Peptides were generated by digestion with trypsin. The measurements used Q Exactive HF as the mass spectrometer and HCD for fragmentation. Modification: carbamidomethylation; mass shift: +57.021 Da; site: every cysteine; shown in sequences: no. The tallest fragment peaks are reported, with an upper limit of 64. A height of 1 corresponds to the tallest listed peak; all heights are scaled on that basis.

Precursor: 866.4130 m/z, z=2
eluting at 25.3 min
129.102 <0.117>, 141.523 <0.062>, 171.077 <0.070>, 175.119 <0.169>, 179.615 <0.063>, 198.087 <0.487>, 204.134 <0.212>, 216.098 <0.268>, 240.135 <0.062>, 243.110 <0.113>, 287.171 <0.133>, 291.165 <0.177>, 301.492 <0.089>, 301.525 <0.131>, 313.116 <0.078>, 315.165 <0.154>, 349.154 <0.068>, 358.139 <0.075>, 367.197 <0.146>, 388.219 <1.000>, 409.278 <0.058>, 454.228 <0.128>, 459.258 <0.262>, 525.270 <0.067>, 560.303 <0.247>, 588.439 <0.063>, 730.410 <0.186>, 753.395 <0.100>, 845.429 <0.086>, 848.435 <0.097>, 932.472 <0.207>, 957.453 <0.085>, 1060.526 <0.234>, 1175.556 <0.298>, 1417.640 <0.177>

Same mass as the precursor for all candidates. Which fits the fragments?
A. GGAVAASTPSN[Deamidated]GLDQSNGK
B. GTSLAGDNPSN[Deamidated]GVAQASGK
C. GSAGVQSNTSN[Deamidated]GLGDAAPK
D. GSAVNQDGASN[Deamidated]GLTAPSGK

D fits best.

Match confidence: 0.99
Fragment ions: 129.102 y1-H2O, 198.087 b3-H2O, 204.134 y2, 216.098 b3, 243.110 int NQ, 287.171 a4, 291.165 y3, 315.165 b4, 388.219 y4, 459.258 y5, 560.303 y6, 730.410 y8, 845.429 y9, 932.472 y10, 1060.526 y12, 1175.556 y13, 1417.640 y15